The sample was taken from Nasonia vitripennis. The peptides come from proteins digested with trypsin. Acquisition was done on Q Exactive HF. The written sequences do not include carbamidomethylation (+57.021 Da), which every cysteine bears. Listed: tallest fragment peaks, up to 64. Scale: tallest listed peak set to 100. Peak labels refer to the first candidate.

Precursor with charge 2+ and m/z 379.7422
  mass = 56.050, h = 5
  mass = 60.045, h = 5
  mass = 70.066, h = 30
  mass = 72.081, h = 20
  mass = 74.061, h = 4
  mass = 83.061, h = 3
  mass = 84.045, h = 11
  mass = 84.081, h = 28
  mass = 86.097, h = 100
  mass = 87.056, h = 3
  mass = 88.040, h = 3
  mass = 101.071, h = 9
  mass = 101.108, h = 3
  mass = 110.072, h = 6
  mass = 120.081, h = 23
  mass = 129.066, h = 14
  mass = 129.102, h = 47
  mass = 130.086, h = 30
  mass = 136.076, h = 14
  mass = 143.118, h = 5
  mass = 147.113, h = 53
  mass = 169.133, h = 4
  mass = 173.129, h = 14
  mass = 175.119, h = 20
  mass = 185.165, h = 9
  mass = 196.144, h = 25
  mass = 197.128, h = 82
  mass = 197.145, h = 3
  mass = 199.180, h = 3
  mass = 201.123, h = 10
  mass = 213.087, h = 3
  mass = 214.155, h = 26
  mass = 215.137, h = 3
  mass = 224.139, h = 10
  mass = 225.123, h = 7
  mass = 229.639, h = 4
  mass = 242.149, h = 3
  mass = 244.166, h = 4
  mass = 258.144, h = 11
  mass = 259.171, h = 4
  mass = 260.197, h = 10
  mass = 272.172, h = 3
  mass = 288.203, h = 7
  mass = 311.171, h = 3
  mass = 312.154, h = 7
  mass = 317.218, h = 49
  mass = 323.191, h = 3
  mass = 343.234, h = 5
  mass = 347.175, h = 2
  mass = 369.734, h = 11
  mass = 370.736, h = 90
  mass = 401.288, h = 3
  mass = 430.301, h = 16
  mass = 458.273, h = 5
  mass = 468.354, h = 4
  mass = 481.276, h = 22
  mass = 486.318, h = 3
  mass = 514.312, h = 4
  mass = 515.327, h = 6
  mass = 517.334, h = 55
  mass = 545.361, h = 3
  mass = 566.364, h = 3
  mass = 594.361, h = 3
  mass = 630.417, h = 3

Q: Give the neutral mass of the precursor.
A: (m/z − 1.00728) × 2 = 757.470 Da.

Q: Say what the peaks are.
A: {"60.045": "immonium S", "84.045": "immonium Q-NH3", "84.081": "immonium K-NH3", "86.097": "immonium L/I", "101.071": "a1", "101.108": "immonium K", "129.102": "y1-H2O", "130.086": "y1-NH3", "147.113": "y1", "173.129": "internal-IS-CO", "201.123": "internal-IS", "214.155": "a2", "224.139": "b2-H2O", "225.123": "b2-NH3", "242.149": "b2", "258.144": "internal-SLG", "259.171": "y5++", "260.197": "y2", "311.171": "b3-H2O", "312.154": "b3-NH3", "317.218": "y3", "370.736": "precursor-H2O++", "430.301": "y4", "481.276": "b5-H2O", "517.334": "y5", "594.361": "b6-H2O", "630.417": "y6"}

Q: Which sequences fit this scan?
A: QISLGLK (98%)

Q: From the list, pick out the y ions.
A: y1, y2, y3, y4, y5 and y6.

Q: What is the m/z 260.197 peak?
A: At m/z 260.197 the ion is y2, which denotes the last 2 residues (LK), charge 1+.

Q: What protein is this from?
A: Cytosolic purine 5'-nucleotidase (100121482, A0A7M7M201), residues 65 to 71 (other genes whose proteins hold it: 1).